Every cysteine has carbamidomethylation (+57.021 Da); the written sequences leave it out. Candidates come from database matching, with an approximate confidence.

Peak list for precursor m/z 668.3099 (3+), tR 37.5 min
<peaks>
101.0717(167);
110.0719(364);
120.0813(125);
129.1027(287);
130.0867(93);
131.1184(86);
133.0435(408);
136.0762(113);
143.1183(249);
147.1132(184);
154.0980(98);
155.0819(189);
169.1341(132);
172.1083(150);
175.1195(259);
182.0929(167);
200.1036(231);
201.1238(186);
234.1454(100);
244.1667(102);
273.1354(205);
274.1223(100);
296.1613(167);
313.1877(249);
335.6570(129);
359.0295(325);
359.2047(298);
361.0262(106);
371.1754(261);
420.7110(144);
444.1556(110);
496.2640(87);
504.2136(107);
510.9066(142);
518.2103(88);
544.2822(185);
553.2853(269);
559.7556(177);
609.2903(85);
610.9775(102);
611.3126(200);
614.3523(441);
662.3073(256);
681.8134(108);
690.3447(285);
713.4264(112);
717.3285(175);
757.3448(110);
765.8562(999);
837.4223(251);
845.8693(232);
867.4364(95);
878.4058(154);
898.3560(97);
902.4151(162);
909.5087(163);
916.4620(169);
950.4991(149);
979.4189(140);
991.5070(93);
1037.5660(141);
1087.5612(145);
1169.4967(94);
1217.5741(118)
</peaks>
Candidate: QALCPACDHLFHGHPSR
Probability correct: 0.99
PTMs: only the fixed ones | Chemical formula: C85H127N29O24S2 | Bonds covered: 12 of 16 | Organism: Homo sapiens | Residues whose order the peaks leave open: Q1-A2, C7-D8, L10-F11, P15-S16
Peak labels: a_1 = 101.07, imm(H) = 110.07, imm(F) = 120.08, imm(C(cam)) = 133.04, a_2 = 172.11, y_1 = 175.12, b_2-H2O = 182.09, b_2 = 200.10, int(LC) = 274.12, b_3-NH3 = 296.16, b_3 = 313.19, y_3 = 359.20, int(LCP) = 371.18, int(PACD) = 444.16, y_4 = 496.26, b_9-H2O 2+ = 518.21, y_9 2+ = 544.28, y_5 = 553.29, parent-H2O 3+ = 662.31, y_11 2+ = 681.81, y_6 = 690.34, y_12 2+ = 717.33, y_13-NH3 2+ = 757.34, y_13 2+ = 765.86, y_14 2+ = 845.87, b_8-H2O = 898.36, y_15 2+ = 902.42, y_8 = 950.50, y_9 = 1087.56

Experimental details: Sample species: Homo sapiens. The sample: material: bladder tissue; method: LC-MS/MS, Q Exactive HF. Protease: trypsin. Acquired with HCD fragmentation.